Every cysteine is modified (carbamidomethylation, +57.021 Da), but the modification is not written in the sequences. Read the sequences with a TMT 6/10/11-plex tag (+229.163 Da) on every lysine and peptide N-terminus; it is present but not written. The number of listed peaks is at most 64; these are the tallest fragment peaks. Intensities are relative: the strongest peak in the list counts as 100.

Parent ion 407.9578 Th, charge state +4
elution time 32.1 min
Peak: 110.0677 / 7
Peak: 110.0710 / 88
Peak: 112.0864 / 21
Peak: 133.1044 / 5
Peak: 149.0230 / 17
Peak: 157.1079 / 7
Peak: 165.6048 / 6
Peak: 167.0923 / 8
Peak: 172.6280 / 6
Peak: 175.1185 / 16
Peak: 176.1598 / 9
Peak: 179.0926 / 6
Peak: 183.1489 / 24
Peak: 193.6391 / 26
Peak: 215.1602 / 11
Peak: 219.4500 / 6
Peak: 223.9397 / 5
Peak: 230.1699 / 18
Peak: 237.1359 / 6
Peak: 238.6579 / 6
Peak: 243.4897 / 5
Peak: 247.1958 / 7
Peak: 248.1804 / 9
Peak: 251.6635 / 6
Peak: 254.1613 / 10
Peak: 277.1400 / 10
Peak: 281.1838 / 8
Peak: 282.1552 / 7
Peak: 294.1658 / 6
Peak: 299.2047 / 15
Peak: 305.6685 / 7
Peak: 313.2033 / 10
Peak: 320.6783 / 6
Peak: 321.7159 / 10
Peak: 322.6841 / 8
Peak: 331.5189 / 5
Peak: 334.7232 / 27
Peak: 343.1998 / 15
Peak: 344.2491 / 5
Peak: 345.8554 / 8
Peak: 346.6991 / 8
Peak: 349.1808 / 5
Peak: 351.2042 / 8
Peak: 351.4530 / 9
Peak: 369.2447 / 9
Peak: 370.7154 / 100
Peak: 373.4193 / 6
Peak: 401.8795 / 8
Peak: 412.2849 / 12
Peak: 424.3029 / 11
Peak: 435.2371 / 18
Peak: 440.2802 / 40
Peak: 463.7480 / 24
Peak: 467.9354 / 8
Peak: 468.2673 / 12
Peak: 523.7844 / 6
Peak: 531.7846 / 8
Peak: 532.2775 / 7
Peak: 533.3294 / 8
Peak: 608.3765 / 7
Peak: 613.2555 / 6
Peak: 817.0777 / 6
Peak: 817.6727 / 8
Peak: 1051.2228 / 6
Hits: {"RAPADEGHRPLT(+79.97)": 0.95}
Precursor error: -0.8 ppm
Matched intensity: 44%
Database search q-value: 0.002
Species: Homo sapiens
Explained peaks: 370.7154: b5++; 110.0710: Imm-H; 440.2802: b2-NH3; 193.6391: b1++; 463.7480: b7++; 112.0864: Imm-R-NH3; 435.2371: b6++; 230.1699: cleaved tag; 313.2033: b4++; 608.3765: b4-NH3; 532.2775: b8++

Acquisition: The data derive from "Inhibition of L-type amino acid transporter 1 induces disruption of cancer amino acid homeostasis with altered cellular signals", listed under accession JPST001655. Source organism: Homo sapiens. Conditions of this sample: material: biliary tract cancer cells; strain: KKU-100; time: 30 min; extract: Fe(III)-IMAC phosphopeptide enrichment. The protein sample was treated with trypsin for digestion. The mass spectrometer used for acquisition was Q Exactive.